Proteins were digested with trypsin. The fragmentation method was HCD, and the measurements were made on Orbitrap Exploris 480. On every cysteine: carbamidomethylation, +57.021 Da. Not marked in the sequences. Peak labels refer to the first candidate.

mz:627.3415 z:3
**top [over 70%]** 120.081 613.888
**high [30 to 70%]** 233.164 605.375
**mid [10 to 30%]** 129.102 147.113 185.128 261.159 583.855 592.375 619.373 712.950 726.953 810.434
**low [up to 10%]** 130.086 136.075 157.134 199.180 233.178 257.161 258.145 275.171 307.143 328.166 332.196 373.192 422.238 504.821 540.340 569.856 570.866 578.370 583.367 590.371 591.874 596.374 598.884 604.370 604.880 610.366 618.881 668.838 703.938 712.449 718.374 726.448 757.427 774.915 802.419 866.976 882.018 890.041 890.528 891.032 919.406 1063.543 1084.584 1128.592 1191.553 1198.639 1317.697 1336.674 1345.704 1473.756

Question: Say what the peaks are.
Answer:
  147.113 y1
  275.171 y2
  422.238 y3
  1063.543 y8
  1336.674 y10
  668.838 y10++
  718.374 y11++
  774.915 y12++
  810.434 y13++
  866.976 y14++
  261.159 b2
  332.196 b3
  129.102 y1-H2O
  130.086 y1-NH3
  257.161 y2-H2O
  258.145 y2-NH3
  233.164 a2
  373.192 internal LVC
  120.081 immonium F

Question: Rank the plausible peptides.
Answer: FLALVCILREENFQK (confident, 99%)

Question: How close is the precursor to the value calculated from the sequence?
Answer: That is an error of 0.0 ppm, since the calculated m/z is 627.3415.

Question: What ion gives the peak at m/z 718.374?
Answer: Peak m/z 718.374 -> y11++: the last 11 residues (VCILREENFQK), charge 2+.

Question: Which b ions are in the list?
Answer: b2 and b3.